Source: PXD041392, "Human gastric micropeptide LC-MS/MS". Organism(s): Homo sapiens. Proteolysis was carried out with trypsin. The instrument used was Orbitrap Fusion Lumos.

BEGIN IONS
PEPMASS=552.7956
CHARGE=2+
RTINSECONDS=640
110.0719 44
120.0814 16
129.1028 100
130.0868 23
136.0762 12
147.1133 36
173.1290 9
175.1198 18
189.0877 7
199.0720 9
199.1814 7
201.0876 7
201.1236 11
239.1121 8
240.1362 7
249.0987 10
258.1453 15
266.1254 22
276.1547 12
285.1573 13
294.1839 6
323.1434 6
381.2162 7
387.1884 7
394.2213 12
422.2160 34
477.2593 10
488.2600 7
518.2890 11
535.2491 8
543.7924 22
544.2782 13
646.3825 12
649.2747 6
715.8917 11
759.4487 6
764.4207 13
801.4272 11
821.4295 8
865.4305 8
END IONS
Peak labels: 129.10: y1-H2O, 130.09: y1-NH3, 147.11: y1, 189.09: a2, 199.07: b2-H2O, 258.15: y2-H2O, 276.15: y2, 387.19: y3-H2O, 518.29: y4, 543.79: p-H2O^2, 544.28: p-NH3^2, 646.38: y5, 759.45: y6
Match: ESELKLEEK (99%)
Mods: none
Explained intensity: 45%
Bonds covered: 5 of 8
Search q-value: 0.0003
Protein match: Huntingtin-interacting protein 1-related protein (HIP1R, O75146)
Position in protein: 502-510
Residues whose order the peaks leave open: E1-E3, L6-E7